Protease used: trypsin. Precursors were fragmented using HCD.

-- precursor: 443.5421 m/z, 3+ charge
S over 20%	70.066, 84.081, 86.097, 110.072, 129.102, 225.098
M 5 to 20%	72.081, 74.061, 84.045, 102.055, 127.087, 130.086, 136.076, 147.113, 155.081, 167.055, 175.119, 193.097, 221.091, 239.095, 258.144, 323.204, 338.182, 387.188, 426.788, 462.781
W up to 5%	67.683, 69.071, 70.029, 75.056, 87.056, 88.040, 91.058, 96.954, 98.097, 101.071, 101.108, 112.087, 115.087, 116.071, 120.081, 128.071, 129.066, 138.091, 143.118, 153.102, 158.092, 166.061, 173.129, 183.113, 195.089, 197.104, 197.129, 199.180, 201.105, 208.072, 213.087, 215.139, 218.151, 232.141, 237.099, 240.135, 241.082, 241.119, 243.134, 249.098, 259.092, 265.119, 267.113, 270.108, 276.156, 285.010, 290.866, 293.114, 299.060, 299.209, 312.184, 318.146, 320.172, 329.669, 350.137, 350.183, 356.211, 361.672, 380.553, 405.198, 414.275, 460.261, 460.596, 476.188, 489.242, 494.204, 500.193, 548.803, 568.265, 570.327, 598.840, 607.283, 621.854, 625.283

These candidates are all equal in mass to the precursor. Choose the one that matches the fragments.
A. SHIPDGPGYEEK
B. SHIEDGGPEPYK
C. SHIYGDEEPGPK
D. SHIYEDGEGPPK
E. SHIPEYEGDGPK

A; SHIPDGPGYEEK.

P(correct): 99%
Matched peaks: imm(P) at 70.066; y1²⁺ at 74.061; imm(E-H2O) at 84.045; imm(K-NH3) at 84.081; imm(L/I) at 86.097; imm(D) at 88.040; imm(K) at 101.108; imm(E) at 102.055; imm(H) at 110.072; int(GP-CO) at 127.087; y1-H2O at 129.102; y1-NH3 at 130.086; imm(Y) at 136.076; y1 at 147.113; int(GP) at 155.081; int(GY-CO) at 193.097; a2 at 197.104; int(PD) at 213.087; int(GY) at 221.091; b2 at 225.098; int(EE-H2O) at 241.082; y2-H2O at 258.144; int(EE) at 259.092; int(YE-CO) at 265.119; int(PDG) at 270.108; y2 at 276.156; int(YE) at 293.114; int(PGY) at 318.146; b3-H2O at 320.172; b3 at 338.182; int(GYE) at 350.137; y6²⁺ at 361.672; y3-H2O at 387.188; y3 at 405.198; y4 at 568.265; b6 at 607.283; y5 at 625.283